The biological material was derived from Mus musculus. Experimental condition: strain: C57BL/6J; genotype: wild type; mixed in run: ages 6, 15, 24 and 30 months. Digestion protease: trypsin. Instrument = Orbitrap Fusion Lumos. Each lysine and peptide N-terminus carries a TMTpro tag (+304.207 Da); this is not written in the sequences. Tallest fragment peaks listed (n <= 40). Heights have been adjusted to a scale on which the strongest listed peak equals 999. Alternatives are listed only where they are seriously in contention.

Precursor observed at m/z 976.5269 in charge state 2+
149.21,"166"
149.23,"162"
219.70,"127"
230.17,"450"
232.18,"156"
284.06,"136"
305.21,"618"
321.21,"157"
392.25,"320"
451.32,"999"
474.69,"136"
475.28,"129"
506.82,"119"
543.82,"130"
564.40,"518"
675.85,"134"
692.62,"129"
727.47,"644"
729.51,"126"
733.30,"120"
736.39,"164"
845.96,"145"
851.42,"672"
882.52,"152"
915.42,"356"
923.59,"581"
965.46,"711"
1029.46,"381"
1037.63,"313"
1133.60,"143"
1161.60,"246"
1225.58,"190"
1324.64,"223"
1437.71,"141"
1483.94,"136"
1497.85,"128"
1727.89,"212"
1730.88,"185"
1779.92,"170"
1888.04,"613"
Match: SM(ox)NFDNPVYLK
Conf.: 99%
Monoisotopic mass: 1951.0370 Da
Matched intensity: 58%
Protein match: Very low-density lipoprotein receptor (Vldlr, P98156)
Protein positions: 829-839
Stretches of unproven order: M2-D5, P7-V8
Assignments: 451.32 y1 | 564.40 y2 | 727.47 y3 | 923.59 y5 | 1037.63 y6 | 392.25 b1 | 915.42 b5 | 1029.46 b6 | 1225.58 b8 | 475.28 b2-CH4SO | 736.39 b4-CH4SO | 851.42 b5-CH4SO | 965.46 b6-CH4SO | 305.21 whole tag